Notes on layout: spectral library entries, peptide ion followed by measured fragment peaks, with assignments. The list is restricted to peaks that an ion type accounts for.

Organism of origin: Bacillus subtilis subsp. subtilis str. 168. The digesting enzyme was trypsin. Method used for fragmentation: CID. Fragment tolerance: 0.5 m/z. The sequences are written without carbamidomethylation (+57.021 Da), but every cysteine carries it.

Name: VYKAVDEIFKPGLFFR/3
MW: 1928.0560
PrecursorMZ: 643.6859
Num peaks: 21
462.31 70 b4
556.53 516 y14³⁺
561.38 58 b5
562.86 49 y9²⁺
610.95 252 y15³⁺
627.60 343 y10²⁺
676.45 78 b6
685.17 157 y11²⁺
734.67 323 y12²⁺
736.50 531 y6
737.54 229 y6 M+1
770.21 999 y13²⁺
805.56 59 b7
834.27 894 y14²⁺
864.69 81 y7
865.74 40 y7 M+1
915.85 129 y15²⁺
918.56 71 b8
1011.75 37 y8
1065.64 100 b9
1066.62 51 b9 M+1
Match confidence: 0.99

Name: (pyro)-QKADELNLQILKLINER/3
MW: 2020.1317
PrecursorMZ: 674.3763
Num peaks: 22
418.30 114 y3
426.33 170 b4
499.98 122 y8²⁺
531.36 222 y4
555.36 144 b5
564.24 110 y9²⁺
620.67 225 y10²⁺
644.45 472 y5
645.61 164 y5 M+1
650.50 78 b6-H2O
734.29 789 y12²⁺
746.07 110 b13²⁺
772.67 334 y6
773.60 133 y6 M+1
789.76 157 y13-H2O²⁺
798.76 666 y13²⁺
856.27 567 y14²⁺
885.67 216 y7
886.74 74 y7 M+1
891.81 999 y15²⁺
895.49 81 b8
998.76 98 y8
Match confidence: 0.99

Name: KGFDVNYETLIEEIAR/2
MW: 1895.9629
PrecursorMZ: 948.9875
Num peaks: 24
430.32 132 b4-H2O
448.23 198 b4
488.35 207 y4
547.36 109 b5
617.45 339 y5
730.58 346 y6
824.55 148 b7
843.55 272 y7
844.46 95 y7 M+1
940.24 166 prec-H2O²⁺
1073.70 906 y9
1074.75 165 y9 M+1
1167.77 163 b10
1236.75 865 y10
1237.82 287 y10 M+1
1280.62 120 b11
1350.85 999 y11
1351.84 360 y11 M+1
1409.76 168 b12
1449.95 678 y12
1451.01 269 y12 M+1
1565.04 113 y13
1769.07 279 y15
1770.09 117 y15 M+1
Match confidence: 0.99

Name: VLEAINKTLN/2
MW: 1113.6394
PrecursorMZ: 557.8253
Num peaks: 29
185.08 118 a2
213.10 139 b2
229.04 68 y2-NH3
246.11 69 y2
342.17 100 b3
413.25 202 b4
475.30 82 y4
499.33 111 y9-H2O²⁺
508.36 93 b5-H2O or y9²⁺
526.30 344 b5
527.42 51 b5 M+1
548.98 440 prec-H2O²⁺
589.33 607 y5
590.51 55 y5 M+1
640.27 51 b6
702.42 343 y6
703.41 45 y6 M+1
768.46 105 b7
773.47 382 y7
851.51 92 b8-H2O
869.55 264 b8
870.56 68 b8 M+1
885.56 49 y8-NH3
902.50 524 y8
903.50 72 y8 M+1
964.66 75 b9-H2O
965.74 56 b9-H2O M+1
982.63 999 b9
983.69 261 b9 M+1
Match confidence: 0.99